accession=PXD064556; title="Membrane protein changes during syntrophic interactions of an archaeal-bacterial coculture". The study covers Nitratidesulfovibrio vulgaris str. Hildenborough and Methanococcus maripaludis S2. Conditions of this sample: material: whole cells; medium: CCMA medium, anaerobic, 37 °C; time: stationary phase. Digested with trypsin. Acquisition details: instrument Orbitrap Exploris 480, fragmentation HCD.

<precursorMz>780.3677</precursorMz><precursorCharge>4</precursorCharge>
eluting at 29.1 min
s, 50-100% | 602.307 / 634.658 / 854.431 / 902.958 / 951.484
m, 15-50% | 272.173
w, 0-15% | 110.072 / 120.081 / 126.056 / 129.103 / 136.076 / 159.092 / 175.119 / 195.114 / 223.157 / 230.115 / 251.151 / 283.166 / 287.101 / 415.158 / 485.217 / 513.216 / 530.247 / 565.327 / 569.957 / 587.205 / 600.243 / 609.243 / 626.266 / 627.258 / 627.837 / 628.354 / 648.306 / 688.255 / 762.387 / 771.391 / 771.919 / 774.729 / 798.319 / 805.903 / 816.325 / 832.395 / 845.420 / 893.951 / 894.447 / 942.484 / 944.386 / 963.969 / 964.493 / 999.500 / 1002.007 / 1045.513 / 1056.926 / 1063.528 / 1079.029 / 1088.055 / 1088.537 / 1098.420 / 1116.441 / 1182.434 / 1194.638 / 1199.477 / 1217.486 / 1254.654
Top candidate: QTGGWGGGDQGDTPPPSGPDFEKLGDSFRR (probable, 90%)
Mods: none
Elemental formula: C134H196N40O47
Cleavages seen: 12 of 29
Observed mass: 3117.442 Da
Ions assigned: 175.12 (y1), 565.33 (y4), 283.17 (y4++), 1254.65 (y10), 627.84 (y10++), 762.39 (y13++), 805.90 (y14++), 854.43 (y15++), 569.96 (y15+++), 902.96 (y16++), 602.31 (y16+++), 951.48 (y17++), 634.66 (y17+++), 1002.01 (y18++), 230.12 (b2), 816.33 (b9), 944.39 (b10), 1116.44 (b12), 1217.49 (b13), 845.42 (y15-H2O++), 893.95 (y16-H2O++), 894.45 (y16-NH3++), 942.48 (y17-H2O++), 1079.03 (y20-H2O++), 513.22 (b5-NH3), 626.27 (b7-H2O), 627.26 (b7-NH3), 798.32 (b9-H2O), 1098.42 (b12-H2O), 1199.48 (b13-H2O), 195.11 (internal-PP), 287.10 (internal-GGGD), 120.08 (immonium F), 159.09 (immonium W)